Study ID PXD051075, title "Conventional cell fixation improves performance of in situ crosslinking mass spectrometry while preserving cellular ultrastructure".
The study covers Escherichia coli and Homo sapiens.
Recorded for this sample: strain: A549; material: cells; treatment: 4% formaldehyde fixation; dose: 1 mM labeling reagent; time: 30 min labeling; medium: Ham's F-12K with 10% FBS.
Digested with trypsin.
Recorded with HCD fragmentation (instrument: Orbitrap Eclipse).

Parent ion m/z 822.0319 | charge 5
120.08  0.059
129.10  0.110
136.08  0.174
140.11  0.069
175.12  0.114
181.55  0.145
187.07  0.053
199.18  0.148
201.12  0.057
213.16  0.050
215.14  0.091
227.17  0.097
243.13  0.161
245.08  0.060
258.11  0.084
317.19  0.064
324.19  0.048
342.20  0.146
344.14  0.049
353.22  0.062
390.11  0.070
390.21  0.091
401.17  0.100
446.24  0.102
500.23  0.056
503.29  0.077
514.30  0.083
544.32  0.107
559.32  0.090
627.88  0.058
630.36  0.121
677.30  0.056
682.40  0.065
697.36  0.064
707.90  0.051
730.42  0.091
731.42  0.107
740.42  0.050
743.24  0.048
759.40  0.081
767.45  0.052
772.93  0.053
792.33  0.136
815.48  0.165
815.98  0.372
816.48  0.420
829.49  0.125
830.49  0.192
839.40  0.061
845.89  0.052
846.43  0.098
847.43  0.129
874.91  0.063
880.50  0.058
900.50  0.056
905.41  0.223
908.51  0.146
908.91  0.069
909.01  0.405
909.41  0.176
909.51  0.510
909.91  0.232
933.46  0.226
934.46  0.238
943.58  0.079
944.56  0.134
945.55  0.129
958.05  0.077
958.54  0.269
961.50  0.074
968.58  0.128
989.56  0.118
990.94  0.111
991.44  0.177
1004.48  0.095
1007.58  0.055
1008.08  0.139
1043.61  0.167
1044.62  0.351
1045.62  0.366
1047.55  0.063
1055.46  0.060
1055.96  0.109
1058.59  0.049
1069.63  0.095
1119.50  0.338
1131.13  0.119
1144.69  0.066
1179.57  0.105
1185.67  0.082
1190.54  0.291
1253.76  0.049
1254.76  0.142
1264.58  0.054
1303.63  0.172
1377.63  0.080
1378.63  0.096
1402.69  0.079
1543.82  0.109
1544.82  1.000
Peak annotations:
* 175.12 = y1 +R
* 682.40 = y12 2+
* 767.45 = y14 2+ +GI
* 815.98 = y15 2+ +P
* 544.32 = y15 3+
* 880.50 = y16 2+ +E
* 909.01 = y17 2+ +G
* 958.54 = y18 2+ +V
* 1008.08 = y19 2+ +V
* 227.17 = b2 +IL
* 1377.63 = b12
* 730.42 = y13-NH3 2+
* 900.50 = y17-NH3 2+
* 199.18 = a2
* 136.08 = immonium Y
* 816.48 = y15 2+ isotope
* 909.51 = y17 2+ isotope
* 1378.63 = b12 isotope
Likeliest peptide: ILTVEDHYYEGGIGEAVSSAVVGEPGITVTHLAVN[Deamidated]RVPR
How sure: 75%
Runners-up: other (25%)